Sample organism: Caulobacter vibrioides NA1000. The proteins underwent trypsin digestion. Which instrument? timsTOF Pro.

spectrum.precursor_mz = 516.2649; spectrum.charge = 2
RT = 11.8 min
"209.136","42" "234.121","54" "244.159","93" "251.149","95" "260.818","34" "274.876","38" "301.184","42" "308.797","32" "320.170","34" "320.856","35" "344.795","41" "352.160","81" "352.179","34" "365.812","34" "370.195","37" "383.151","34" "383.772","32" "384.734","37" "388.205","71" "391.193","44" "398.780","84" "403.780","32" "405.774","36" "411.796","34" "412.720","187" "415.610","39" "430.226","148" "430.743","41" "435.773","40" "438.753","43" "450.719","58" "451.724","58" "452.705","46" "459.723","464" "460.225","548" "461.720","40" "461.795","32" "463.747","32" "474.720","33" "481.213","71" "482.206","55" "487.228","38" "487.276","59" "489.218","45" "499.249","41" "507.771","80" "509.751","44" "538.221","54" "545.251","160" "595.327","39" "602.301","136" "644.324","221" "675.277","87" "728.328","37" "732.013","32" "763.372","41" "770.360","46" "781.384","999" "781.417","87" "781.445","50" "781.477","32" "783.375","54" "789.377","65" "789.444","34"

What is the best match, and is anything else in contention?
{"IHHVDEGPK": "almost certain"}

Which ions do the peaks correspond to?
251.149 is b2; 301.184 is y3; 352.160 is internal HVD; 370.195 is b3-H2O; 388.205 is b3; 391.193 is y7²⁺; 430.226 is y4; 450.719 is y8-H2O²⁺; 459.723 is y8²⁺; 487.276 is b4; 489.218 is internal HHVD; 545.251 is y5; 602.301 is b5; 644.324 is y6; 763.372 is y7-H2O; 770.360 is b7-H2O; 781.384 is y7

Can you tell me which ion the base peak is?
Peak at m/z 781.384, assigned y7: the last 7 residues (HVDEGPK), charge 1+.

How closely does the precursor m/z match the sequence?
m/z calculated: 516.2671. Resulting error: -4.2 ppm.